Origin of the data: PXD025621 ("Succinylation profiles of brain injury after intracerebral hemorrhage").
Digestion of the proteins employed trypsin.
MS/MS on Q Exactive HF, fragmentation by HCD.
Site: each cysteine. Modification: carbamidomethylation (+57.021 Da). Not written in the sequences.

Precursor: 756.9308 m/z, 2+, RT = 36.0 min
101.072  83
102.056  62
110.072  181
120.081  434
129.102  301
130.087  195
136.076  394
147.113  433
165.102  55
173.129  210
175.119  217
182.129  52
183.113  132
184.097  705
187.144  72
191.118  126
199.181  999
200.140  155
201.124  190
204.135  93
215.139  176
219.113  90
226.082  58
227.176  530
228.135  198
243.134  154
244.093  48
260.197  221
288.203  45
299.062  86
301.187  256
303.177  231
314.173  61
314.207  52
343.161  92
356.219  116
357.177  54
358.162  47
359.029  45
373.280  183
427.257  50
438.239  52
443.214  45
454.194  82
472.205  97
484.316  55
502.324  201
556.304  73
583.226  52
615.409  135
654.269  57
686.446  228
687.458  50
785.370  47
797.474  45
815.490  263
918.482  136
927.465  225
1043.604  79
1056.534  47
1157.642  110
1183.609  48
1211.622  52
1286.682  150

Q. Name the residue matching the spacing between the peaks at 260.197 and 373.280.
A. Measured gap 113.083 versus residue mass 113.084: a match to leucine or isoleucine (L/I).

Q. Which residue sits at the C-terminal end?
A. The residue is lysine (K).

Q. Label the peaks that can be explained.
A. 147.113 = y1 +K; 260.197 = y2 +L; 373.280 = y3 +L; 502.324 = y4 +E; 615.409 = y5 +L; 686.446 = y6 +A; 815.490 = y7 +E; 1043.604 = y8 +K[Succinyl]; 1157.642 = y9 +N; 1286.682 = y10 +E; 227.176 = b2 +IL; 356.219 = b3 +E; 129.102 = y1-H2O; 130.087 = y1-NH3; 484.316 = y4-H2O; 797.474 = y7-H2O; 199.181 = a2; 314.173 = internal EAL; 357.177 = internal LEN; 427.257 = internal ALEL; 443.214 = internal EALE; 454.194 = internal ENK[Succinyl]-H2O; 472.205 = internal ENK[Succinyl]; 102.056 = imm. E

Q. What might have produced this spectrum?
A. {"ILENK[Succinyl]EALELLK": "90%"}

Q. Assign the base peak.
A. m/z 199.181 corresponds to a2, i.e. the first 2 residues (IL), charge 1+, minus CO.